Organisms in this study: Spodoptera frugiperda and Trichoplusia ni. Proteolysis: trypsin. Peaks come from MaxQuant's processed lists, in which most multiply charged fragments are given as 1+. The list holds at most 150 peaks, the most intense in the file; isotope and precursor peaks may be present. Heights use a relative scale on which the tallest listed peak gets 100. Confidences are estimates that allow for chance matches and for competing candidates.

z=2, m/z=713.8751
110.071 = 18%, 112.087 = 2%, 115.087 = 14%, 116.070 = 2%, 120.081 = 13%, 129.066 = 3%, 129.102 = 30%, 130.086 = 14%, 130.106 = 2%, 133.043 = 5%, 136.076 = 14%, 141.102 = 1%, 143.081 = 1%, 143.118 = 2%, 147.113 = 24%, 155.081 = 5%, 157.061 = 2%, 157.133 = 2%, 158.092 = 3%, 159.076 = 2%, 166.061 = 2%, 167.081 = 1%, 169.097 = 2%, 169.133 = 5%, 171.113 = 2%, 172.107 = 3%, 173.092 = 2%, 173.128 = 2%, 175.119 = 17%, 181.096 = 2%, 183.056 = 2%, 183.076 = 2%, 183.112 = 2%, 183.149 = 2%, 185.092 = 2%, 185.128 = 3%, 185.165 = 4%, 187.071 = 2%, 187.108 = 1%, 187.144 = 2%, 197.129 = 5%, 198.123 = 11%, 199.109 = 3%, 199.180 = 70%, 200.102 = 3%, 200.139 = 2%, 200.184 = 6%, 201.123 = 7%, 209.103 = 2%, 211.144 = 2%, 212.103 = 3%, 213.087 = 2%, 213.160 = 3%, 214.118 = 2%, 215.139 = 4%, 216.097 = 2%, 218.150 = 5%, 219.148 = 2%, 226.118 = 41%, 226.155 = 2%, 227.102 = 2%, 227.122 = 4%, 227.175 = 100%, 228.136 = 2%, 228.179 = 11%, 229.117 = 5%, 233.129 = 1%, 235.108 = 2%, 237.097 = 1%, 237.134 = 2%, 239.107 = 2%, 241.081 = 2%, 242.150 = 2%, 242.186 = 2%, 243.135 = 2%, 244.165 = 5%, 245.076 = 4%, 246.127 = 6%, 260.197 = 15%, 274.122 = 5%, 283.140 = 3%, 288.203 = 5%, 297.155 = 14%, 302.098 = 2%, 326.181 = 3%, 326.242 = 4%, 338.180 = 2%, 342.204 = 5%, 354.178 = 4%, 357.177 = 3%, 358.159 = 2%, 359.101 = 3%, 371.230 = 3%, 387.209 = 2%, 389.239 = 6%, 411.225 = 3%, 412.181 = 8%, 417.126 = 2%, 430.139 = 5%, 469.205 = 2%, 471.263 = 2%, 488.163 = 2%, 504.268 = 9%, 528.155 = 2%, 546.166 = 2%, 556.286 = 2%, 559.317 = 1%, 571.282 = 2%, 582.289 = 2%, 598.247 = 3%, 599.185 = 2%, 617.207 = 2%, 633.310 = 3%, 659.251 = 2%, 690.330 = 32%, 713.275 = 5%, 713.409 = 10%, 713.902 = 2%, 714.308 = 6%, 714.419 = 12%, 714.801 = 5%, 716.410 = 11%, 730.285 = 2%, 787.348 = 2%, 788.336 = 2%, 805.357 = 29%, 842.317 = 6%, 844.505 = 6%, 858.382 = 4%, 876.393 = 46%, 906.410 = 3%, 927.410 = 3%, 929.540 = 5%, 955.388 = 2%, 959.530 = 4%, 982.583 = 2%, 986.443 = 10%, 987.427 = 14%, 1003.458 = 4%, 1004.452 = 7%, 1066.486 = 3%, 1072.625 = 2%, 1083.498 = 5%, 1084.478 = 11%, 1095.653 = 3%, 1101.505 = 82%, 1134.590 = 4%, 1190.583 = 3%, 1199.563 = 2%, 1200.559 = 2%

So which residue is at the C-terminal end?
Lysine (K).

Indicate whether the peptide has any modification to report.
No modifications to list.

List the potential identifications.
  LLVPQADGEDELK (near certain)

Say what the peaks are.
129.102 y1-H2O
130.086 y1-NH3
130.106 y1-H2O iso1
147.113 y1
159.076 internal AD-CO
169.133 internal VP-CO
172.107 internal QA-CO
185.165 internal LV-CO
187.071 internal AD
197.129 internal VP
198.123 internal PQ-CO
199.180 a2
200.102 internal QA
200.184 a2 iso1
213.160 internal LV
215.139 internal EL-CO
226.118 internal PQ
227.122 internal PQ iso1
227.175 b2
228.179 b2 iso1
242.186 y2-H2O
243.135 internal EL
245.076 internal ED
260.197 y2
297.155 internal PQA
302.098 internal DGE
326.242 b3
358.159 internal DEL
371.230 y3-H2O
389.239 y3
412.181 internal PQAD
417.126 internal DGED
469.205 internal PQADG
504.268 y4
598.247 internal PQADGE
633.310 y5
690.330 y6
787.348 y7-H2O
788.336 y7-NH3
805.357 y7
858.382 y8-H2O
876.393 y8
986.443 y9-H2O
987.427 y9-NH3
1004.452 y9
1083.498 y10-H2O
1084.478 y10-NH3
1101.505 y10

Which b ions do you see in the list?
b2 and b3.

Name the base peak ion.
m/z 227.175: b2, the first 2 residues (LL), charge 1+.

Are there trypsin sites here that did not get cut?
None.